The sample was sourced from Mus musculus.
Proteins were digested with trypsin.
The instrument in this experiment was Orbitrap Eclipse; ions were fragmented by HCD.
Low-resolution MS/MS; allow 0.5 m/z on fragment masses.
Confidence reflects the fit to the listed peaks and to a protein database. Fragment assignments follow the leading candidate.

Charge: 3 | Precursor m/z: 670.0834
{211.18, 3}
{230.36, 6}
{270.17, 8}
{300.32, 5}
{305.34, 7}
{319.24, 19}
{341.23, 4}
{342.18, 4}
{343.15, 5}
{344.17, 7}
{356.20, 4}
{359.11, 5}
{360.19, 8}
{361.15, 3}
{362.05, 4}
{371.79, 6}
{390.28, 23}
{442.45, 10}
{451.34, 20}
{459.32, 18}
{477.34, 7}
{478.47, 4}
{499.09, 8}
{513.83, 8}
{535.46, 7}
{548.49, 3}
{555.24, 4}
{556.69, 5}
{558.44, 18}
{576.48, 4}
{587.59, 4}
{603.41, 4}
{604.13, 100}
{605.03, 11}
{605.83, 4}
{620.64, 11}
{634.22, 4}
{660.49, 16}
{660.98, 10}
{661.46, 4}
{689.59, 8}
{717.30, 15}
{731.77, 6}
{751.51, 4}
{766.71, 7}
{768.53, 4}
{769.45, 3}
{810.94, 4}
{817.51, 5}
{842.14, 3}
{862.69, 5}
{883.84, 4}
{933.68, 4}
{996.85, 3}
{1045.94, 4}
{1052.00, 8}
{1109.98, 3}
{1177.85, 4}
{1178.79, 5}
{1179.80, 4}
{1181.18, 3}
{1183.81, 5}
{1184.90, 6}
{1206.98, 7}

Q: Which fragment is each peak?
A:
y1	451.34
y2	883.84
y2^2+	442.45
y3	996.85
y3^2+	499.09
y4	1109.98
y5	1206.98
y5^2+	604.13
y6^2+	660.49
y7^2+	717.30
y8^2+	766.71
b2	319.24
b3	390.28
b4	477.34
b5	576.48
b6	689.59
b4-H2O	459.32
b5-H2O or y10-H2O^3+	558.44

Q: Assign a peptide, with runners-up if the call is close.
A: [+42.0106]-M[+15.9949]EASVILPILK[+304.2071]K[+304.2071], probability 0.99

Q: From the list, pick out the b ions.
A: b2, b3, b4, b5 and b6.

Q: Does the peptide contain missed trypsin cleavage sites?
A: 1 in total, after K11.

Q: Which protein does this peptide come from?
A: SEC14 domain and spectrin repeat-containing protein 1 (Sestd1, Q80UK0), residues 1 to 12.

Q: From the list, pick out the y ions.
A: y1, y2, y3, y4, y5, y6, y7 and y8.